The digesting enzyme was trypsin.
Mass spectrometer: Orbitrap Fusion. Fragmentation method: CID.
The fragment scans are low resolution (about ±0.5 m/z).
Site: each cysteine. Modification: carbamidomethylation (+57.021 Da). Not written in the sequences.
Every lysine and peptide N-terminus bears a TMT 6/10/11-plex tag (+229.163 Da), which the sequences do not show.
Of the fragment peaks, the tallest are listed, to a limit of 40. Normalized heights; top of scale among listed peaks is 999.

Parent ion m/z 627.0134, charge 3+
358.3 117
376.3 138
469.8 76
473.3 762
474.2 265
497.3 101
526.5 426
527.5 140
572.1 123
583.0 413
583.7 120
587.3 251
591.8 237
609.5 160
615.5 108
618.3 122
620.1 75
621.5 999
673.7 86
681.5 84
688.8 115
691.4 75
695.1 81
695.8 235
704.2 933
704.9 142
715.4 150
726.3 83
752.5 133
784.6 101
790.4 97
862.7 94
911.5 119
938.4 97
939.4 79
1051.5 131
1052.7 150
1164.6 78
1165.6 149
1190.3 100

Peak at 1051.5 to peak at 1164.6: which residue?
The residue matching the gap of 113.1 is leucine or isoleucine (L/I), residue mass 113.1.

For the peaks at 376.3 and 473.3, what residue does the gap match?
The residue matching the gap of 97.0 is proline (P), residue mass 97.1.

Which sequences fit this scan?
NMYNWLLQNPK
Reliability: 0.99

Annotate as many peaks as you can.
* 358.3 = y(4)++ or y(1)-H2O
* 376.3 = y(1)
* 469.8 = b(5)++
* 473.3 = y(2)
* 474.2 = y(2) iso1
* 526.5 = b(6)++
* 583.0 = b(7)++
* 587.3 = y(3)
* 621.5 = y(8)++
* 704.2 = b(9)++
* 715.4 = y(4)
* 752.5 = b(10)++
* 938.4 = b(5)
* 1051.5 = b(6)
* 1164.6 = b(7)

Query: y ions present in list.
y1, y2, y3, y4 and y8.

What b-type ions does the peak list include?
b5, b6, b7, b9 and b10.

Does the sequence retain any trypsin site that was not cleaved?
No, none.